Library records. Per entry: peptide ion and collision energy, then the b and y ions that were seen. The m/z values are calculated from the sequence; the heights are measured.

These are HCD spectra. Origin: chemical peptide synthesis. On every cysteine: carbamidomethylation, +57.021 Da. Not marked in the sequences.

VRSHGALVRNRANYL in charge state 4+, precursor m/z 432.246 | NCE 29
(623.854,1000) "y11^2"
(240.638,333) "b4^2"
(559.825,238) "y9^2"
(595.344,238) "y10^2"
(269.148,190) "b5^2"
(477.940,143) "b13^3"
(132.102,95) "y1"
(241.142,95) "b7^3"
(304.667,95) "b6^2"
(503.283,95) "y8^2"
(532.294,95) "b14^3"
(480.268,48) "b4"
(537.289,48) "b5"
(542.969,48) "y14^3"

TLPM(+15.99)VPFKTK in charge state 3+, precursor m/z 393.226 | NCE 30
(482.270,1000) "y8^2"
(620.377,940) "y5"
(719.445,440) "y6"
(248.160,310) "y2"
(215.139,290) "b2"
(866.480,200) "y7"
(147.113,190) "y1"
(376.255,130) "y3"
(523.324,80) "y4"
(310.692,40) "y5^2"
(433.744,40) "y7^2"
(538.812,10) "y9^2"

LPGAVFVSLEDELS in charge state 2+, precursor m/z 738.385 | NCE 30
(1128.594,1000) "b11"
(1257.636,970) "b12"
(684.408,850) "b7"
(219.134,610) "y2"
(884.524,470) "b9"
(1013.567,460) "b10"
(771.440,440) "b8"
(585.340,400) "b6"
(438.271,380) "b5"
(339.203,160) "b4"
(211.144,130) "b2"
(106.050,110) "y1"
(268.166,60) "b3"

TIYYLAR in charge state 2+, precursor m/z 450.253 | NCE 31
(685.367,1000) "y5"
(522.303,200) "y4"
(215.139,130) "b2"
(359.240,90) "y3"
(175.119,80) "y1"
(246.156,30) "y2"
(798.451,20) "y6"

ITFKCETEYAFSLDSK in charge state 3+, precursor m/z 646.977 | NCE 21
(696.356,1000) "y6"
(767.393,630) "y7"
(862.895,600) "y14^2"
(586.768,490) "b9^2"
(1009.466,480) "b8"
(622.287,460) "b10^2"
(930.457,440) "y8"
(549.288,400) "y5"
(465.732,320) "y8^2"
(215.139,300) "b2"
(913.419,300) "y15^2"
(505.237,270) "b8^2"
(234.145,120) "y2"
(1059.499,120) "y9"
(348.682,100) "y6^2"
(440.715,100) "b7^2"
(1172.529,100) "b9"
(349.172,90) "y3"
(695.821,90) "b11^2"
(880.423,90) "b7"
(462.256,80) "y4"
(1243.566,50) "b10"
(147.113,30) "y1"
(384.200,30) "y7^2"
(739.337,30) "b12^2"
(779.376,30) "b6"

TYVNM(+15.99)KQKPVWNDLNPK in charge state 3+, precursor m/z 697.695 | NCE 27
(265.118,1000) "b2"
(244.166,667) "y2"
(913.983,667) "y15^2"
(1082.563,583) "y9"
(886.442,542) "y7"
(864.448,500) "y14^2"
(541.785,375) "y9^2"
(471.293,292) "y4"
(700.362,292) "y6"
(733.909,167) "y12^2"
(810.896,167) "b13^2"
(924.459,167) "b15^2"
(364.187,125) "b3"
(603.321,125) "b10^2"
(605.833,125) "y10^2"
(807.427,125) "y13^2"
(881.419,125) "b7"
(1009.514,125) "b8"
(147.113,83) "y1"
(358.208,83) "y3"
(586.320,83) "y5"
(985.510,83) "y8"
(505.260,42) "b8^2"
(669.862,42) "y11^2"
(1210.658,42) "y10"

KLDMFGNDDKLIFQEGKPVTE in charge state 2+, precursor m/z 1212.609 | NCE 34
(445.229,1000) "y4"
(249.108,750) "y2"
(357.213,260) "b3"
(1036.440,250) "b9"
(921.413,230) "b8"
(630.346,200) "y6"
(635.322,200) "b5"
(1034.515,200) "y9"
(1277.620,150) "b11"
(990.498,140) "b17^2"
(1164.535,130) "b10"
(1390.703,130) "b12"
(488.254,120) "b4"
(573.324,120) "y5"
(242.186,90) "b2"
(759.388,90) "y7"
(639.313,70) "b11^2"
(806.387,70) "b7"
(148.060,60) "y1"
(348.177,60) "y3"
(692.344,60) "b6"
(887.447,60) "y8"
(1088.559,60) "b19^2"
(1039.025,50) "b18^2"
(926.451,40) "b16^2"
(897.940,30) "b15^2"
(1148.562,30) "y20^2"
(695.855,20) "b12^2"
(833.419,20) "b14^2"

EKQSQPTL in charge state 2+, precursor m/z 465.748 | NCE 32
(330.202,1000) "y3"
(132.102,520) "y1"
(233.150,460) "y2"
(601.294,320) "b5"
(386.203,190) "b3"
(258.145,110) "b2"
(473.235,50) "b4"
(698.347,40) "b6"
(801.446,40) "y7"

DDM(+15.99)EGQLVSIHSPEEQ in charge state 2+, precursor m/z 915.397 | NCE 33
(502.214,1000) "y4"
(378.097,920) "b3"
(726.305,680) "y6"
(926.421,640) "y8"
(589.246,470) "y5"
(147.076,310) "y1"
(507.139,310) "b4"
(1025.490,300) "y9"
(692.219,270) "b6"
(805.303,240) "b7"
(1138.574,200) "y10"
(564.161,160) "b5"
(276.119,140) "y2"
(839.389,130) "y7"
(231.061,120) "b2"
(1323.654,110) "y12"
(904.372,50) "b8"
(1266.632,40) "y11"
(405.162,20) "y3"
(1452.697,10) "y13"

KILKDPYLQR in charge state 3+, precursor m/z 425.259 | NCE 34
(676.378,1000) "y5"
(416.262,830) "y3"
(579.325,430) "y4"
(303.178,290) "y2"
(338.692,280) "y5^2"
(175.119,250) "y1"
(791.405,190) "y6"
(242.186,170) "b2"
(460.253,150) "y7^2"
(919.500,70) "y7"
(299.700,60) "b5^2"
(516.795,60) "y8^2"
(355.270,50) "b3"
(573.338,40) "y9^2"
(348.226,30) "b6^2"
(483.365,30) "b4"
(598.392,30) "b5"
(208.634,10) "y3^2"
(396.206,10) "y6^2"
(1032.584,10) "y8"

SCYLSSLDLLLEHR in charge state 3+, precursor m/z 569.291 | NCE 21
(729.901,1000) "y12^2"
(248.070,360) "b2"
(648.370,280) "y11^2"
(591.828,240) "y10^2"
(554.305,120) "y4"
(411.133,80) "b3"
(441.220,60) "y3"
(548.311,60) "y9^2"
(667.389,60) "y5"
(895.500,40) "y7"
(175.119,30) "y1"
(312.178,30) "y2"
(390.740,30) "y6^2"
(524.217,30) "b4"
(504.795,20) "y8^2"
(809.917,20) "y13^2"
(1039.476,20) "b9"
(448.253,10) "y7^2"

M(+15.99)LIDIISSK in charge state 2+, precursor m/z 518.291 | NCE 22
(775.456,1000) "y7"
(662.372,723) "y6"
(261.127,492) "b2"
(374.211,385) "b3"
(321.177,231) "y3"
(434.261,169) "y4"
(547.345,108) "y5"
(602.322,92) "b5"
(888.540,92) "y8"
(489.238,77) "b4"
(715.406,62) "b6"
(234.145,46) "y2"
(147.113,31) "y1"
(388.232,15) "y7^2"

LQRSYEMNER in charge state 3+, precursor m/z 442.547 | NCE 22
(606.775,1000) "y9^2"
(549.245,560) "y4"
(542.746,490) "y8^2"
(418.204,430) "y3"
(389.198,250) "b6^2"
(678.288,220) "y5"
(777.389,220) "b6"
(648.346,130) "b5"
(275.126,100) "y4^2"
(242.150,70) "b2"
(324.677,70) "b5^2"
(304.162,60) "y2"
(175.119,50) "y1"
(454.718,40) "b7^2"
(485.283,30) "b4"
(199.629,20) "b3^2"
(209.606,20) "y3^2"
(243.145,20) "b4^2"
(339.647,20) "y5^2"
(398.251,20) "b3"
(908.429,20) "b7"
(841.351,10) "y6"